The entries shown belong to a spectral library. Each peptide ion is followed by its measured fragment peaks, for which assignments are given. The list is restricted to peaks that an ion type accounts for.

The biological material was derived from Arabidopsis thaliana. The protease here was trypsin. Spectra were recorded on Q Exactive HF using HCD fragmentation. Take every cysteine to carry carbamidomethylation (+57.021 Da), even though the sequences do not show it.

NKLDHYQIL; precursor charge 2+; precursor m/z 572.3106
- mass_to_charge:132.101, int:13, id:y1
- mass_to_charge:136.076, int:100, id:imm(Y)
- mass_to_charge:226.118, int:25, id:b2-NH3
- mass_to_charge:243.145, int:23, id:b2
- mass_to_charge:245.185, int:10, id:y2
- mass_to_charge:304.661, int:7, id:b5 2+
- mass_to_charge:356.230, int:9, id:b3
- mass_to_charge:366.178, int:28, id:internal LDH
- mass_to_charge:377.681, int:7, id:b6-NH3 2+
- mass_to_charge:386.197, int:25, id:b6 2+
- mass_to_charge:394.707, int:29, id:y6 2+
- mass_to_charge:416.156, int:13, id:internal DHY
- mass_to_charge:429.189, int:7, id:internal HYQ
- mass_to_charge:450.225, int:30, id:b7 2+
- mass_to_charge:471.262, int:8, id:b4
- mass_to_charge:544.216, int:22, id:internal DHYQ
- mass_to_charge:608.319, int:34, id:b5
- mass_to_charge:770.383, int:10, id:y6-H2O
- mass_to_charge:771.377, int:43, id:b6
- mass_to_charge:882.411, int:10, id:b7-NH3
- mass_to_charge:899.438, int:12, id:b7
Probability: 0.99

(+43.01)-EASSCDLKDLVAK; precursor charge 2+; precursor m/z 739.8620
- mass_to_charge:129.102, int:72, id:y1-H2O
- mass_to_charge:130.086, int:49, id:y1-NH3
- mass_to_charge:145.061, int:26, id:a1
- mass_to_charge:147.113, int:53, id:y1
- mass_to_charge:173.056, int:100, id:b1
- mass_to_charge:200.140, int:8, id:y2-H2O
- mass_to_charge:201.124, int:23, id:y2-NH3
- mass_to_charge:218.150, int:78, id:y2
- mass_to_charge:244.092, int:46, id:b2
- mass_to_charge:313.114, int:7, id:b3-H2O
- mass_to_charge:317.219, int:8, id:y3
- mass_to_charge:328.188, int:10, id:internal DLV
- mass_to_charge:430.305, int:8, id:y4
- mass_to_charge:545.330, int:22, id:y5
- mass_to_charge:574.804, int:10, id:y10 2+
- mass_to_charge:618.321, int:8, id:y11 2+
- mass_to_charge:653.835, int:9, id:y12 2+
- mass_to_charge:673.423, int:9, id:y6
- mass_to_charge:786.505, int:9, id:y7
- mass_to_charge:901.538, int:10, id:y8
- mass_to_charge:1049.431, int:11, id:b9
- mass_to_charge:1061.579, int:8, id:y9
- mass_to_charge:1235.631, int:8, id:y11
Probability: 0.90

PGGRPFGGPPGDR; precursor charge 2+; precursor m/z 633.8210
- mass_to_charge:127.086, int:6, id:a2
- mass_to_charge:155.082, int:6, id:b2
- mass_to_charge:157.107, int:5, id:y1-H2O
- mass_to_charge:158.092, int:7, id:y1-NH3
- mass_to_charge:175.119, int:100, id:y1
- mass_to_charge:212.101, int:6, id:b3
- mass_to_charge:351.178, int:21, id:b4-NH3
- mass_to_charge:368.205, int:38, id:b4
- mass_to_charge:412.216, int:6, id:b9 2+
- mass_to_charge:519.760, int:8, id:y10-NH3 2+
- mass_to_charge:541.270, int:9, id:y5
- mass_to_charge:546.761, int:8, id:b12 2+
- mass_to_charge:624.810, int:7, id:precursor-H2O 2+
- mass_to_charge:625.308, int:49, id:precursor-NH3 2+
- mass_to_charge:655.316, int:8, id:y7
- mass_to_charge:726.368, int:26, id:b8
- mass_to_charge:899.438, int:73, id:y9
- mass_to_charge:1092.524, int:43, id:b12
Probability: 0.99

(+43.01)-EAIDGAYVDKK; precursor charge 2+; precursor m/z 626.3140
- mass_to_charge:129.102, int:34, id:y1-H2O
- mass_to_charge:130.086, int:17, id:y1-NH3
- mass_to_charge:136.076, int:24, id:imm(Y)
- mass_to_charge:145.061, int:19, id:a1
- mass_to_charge:147.113, int:23, id:y1
- mass_to_charge:173.056, int:100, id:b1
- mass_to_charge:244.093, int:100, id:b2
- mass_to_charge:257.199, int:4, id:y2-H2O
- mass_to_charge:275.208, int:38, id:y2
- mass_to_charge:292.129, int:7, id:internal GAY
- mass_to_charge:329.182, int:4, id:a3
- mass_to_charge:357.177, int:4, id:b3
- mass_to_charge:390.236, int:16, id:y3
- mass_to_charge:407.153, int:18, id:internal DGAY
- mass_to_charge:489.305, int:11, id:y4
- mass_to_charge:652.366, int:12, id:y5
- mass_to_charge:780.423, int:29, id:y7
- mass_to_charge:877.445, int:4, id:y8-H2O
- mass_to_charge:895.455, int:47, id:y8
- mass_to_charge:1008.536, int:6, id:y9
- mass_to_charge:1079.577, int:5, id:y10
Probability: 0.90